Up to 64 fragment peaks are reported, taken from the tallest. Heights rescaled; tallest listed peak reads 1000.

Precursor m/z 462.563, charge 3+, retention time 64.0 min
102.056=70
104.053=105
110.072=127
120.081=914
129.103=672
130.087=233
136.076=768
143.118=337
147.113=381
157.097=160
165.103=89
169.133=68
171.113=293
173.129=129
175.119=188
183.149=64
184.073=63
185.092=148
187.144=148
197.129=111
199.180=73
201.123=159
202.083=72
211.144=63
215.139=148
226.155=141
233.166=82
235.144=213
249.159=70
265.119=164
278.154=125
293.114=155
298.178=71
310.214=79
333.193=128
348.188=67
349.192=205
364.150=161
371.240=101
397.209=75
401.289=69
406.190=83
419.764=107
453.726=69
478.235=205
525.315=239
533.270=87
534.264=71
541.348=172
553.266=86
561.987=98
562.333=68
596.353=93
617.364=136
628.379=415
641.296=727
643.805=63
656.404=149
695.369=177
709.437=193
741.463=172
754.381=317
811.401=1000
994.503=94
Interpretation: VYEADFKAEWK
Certainty: near certain
Alternatives: none in contention
Mods: none | Monoisotopic mass: 1384.6663 Da | Intensity explained: 32% | Bonds covered: 5 of 10 | From protein: Transcription factor A, mitochondrial (Tfam, P40630) | Position in protein: 97-107 | Organism: Mus musculus
Marked peaks: imm(E) = 102.06, imm(F) = 120.08, y1-18 = 129.10, y1-17 = 130.09, imm(Y) = 136.08, y1 = 147.11, a2 = 235.14, y2 = 333.19, internal YEA = 364.15, b8-18^2 = 453.73, y4 = 533.27, y9-18^2 = 553.27, y10^2 = 643.81, y8 = 994.50
Probable second peptide in the scan: LGIYEAMK/2 at m/z 462.75, with b2 = 171.11, y2 = 278.15, y3 = 349.19, y4 = 478.24, y5 = 641.30, y6 = 754.38, y7 = 811.40

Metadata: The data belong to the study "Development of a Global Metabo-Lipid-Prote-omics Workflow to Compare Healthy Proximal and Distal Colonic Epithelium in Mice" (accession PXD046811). The sample was obtained from Mus musculus. Experimental condition: genotype: wild type; health: healthy. Cleaved with trypsin. Note that the data were acquired on Q Exactive HF-X with HCD fragmentation.